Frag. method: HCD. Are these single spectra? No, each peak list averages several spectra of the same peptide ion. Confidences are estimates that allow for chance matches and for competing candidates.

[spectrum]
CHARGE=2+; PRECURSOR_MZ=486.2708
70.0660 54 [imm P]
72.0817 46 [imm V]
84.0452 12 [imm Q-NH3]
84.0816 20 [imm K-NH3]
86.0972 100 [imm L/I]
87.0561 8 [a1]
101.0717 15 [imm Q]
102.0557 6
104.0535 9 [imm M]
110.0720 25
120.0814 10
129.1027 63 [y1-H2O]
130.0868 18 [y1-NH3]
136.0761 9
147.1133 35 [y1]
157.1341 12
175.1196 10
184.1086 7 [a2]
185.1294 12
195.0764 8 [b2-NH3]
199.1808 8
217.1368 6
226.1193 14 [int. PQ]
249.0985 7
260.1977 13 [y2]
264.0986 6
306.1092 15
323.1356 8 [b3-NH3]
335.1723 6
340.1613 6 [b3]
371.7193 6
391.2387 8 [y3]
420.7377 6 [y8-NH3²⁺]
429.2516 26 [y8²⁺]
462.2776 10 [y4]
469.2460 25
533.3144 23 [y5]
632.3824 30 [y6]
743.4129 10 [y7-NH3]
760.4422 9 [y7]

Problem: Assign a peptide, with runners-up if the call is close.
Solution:
1) NPQVAAMLK (99%)

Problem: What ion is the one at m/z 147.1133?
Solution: The peak at m/z 147.1133 is assigned to y1, which represents the last residue (K), charge 1+.

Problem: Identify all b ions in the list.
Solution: b3.

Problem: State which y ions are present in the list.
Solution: y1, y2, y3, y4, y5, y6, y7 and y8.

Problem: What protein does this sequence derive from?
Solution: HTH-type transcriptional regulator UidR (uidR, P0ACT6), residues 115 to 123.